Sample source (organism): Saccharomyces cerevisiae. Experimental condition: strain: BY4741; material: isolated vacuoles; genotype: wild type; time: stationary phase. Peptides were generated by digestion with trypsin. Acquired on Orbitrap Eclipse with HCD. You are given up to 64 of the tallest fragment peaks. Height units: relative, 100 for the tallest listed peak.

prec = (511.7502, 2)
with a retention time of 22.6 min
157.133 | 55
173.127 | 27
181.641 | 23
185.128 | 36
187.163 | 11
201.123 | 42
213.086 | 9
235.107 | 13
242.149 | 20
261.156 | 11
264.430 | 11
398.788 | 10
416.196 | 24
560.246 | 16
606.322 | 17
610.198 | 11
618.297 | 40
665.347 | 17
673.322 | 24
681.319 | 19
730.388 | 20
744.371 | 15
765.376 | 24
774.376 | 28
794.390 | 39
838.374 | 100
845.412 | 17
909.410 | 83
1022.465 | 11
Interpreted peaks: 157.133 (a2); 185.128 (b2); 242.149 (b3); 416.196 (y3); 744.371 (b7); 774.376 (y7-CH4SO); 838.374 (y7); 845.412 (y8-CH4SO); 909.410 (y8)
Rank 1: IAGYTTHLM[+15.9949] - near certain, 99%
Formula: C45H71N11O14S | Share of listed intensity explained: 49% | Neutral mass: 1021.486 Da